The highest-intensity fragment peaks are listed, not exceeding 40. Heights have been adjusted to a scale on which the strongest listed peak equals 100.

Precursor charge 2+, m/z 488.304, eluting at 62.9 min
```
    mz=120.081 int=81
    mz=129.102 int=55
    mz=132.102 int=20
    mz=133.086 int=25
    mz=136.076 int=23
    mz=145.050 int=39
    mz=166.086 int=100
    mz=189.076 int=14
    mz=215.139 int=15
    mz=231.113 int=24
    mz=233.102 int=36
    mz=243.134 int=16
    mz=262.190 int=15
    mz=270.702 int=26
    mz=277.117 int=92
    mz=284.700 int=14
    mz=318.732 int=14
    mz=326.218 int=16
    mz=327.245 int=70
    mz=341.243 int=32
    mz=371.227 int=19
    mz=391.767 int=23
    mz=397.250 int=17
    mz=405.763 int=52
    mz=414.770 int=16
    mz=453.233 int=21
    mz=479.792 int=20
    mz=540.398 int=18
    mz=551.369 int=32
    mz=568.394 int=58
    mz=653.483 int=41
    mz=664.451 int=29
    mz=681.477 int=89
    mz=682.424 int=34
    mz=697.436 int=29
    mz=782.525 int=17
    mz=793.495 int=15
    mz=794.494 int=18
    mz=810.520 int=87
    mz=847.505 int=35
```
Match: KGRLIIEF
Confidence: probable, 90%
Modified residues: none
Elemental formula: C46H78N12O11
Calculated mass: 974.5913 Da
Share of listed intensity explained: 62%
Taxon: Homo sapiens
Observed mass: 974.593 Da
Order taken from the database: G2-I5
What each peak is: 166.086 y1 | 847.505 y7 | 568.394 b5 | 284.700 b5²⁺ | 681.477 b6 | 341.243 b6²⁺ | 810.520 b7 | 405.763 b7²⁺ | 277.117 y2-H2O | 551.369 b5-NH3 | 664.451 b6-NH3 | 793.495 b7-NH3 | 397.250 b7-NH3²⁺ | 540.398 a5 | 653.483 a6 | 782.525 a7 | 479.792 prec-NH3²⁺ | 215.139 int(IE-CO) | 243.134 int(IE) | 120.081 imm F

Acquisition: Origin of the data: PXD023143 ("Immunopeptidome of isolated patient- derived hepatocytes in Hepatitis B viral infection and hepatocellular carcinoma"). Sampled organism(s): Homo sapiens. Conditions of this sample: extract: HLA-I bound peptides (immunoprecipitation). Take into account that no protease digestion was applied to these peptides. Instrument used: Orbitrap Fusion Lumos. Fragmentation used: HCD.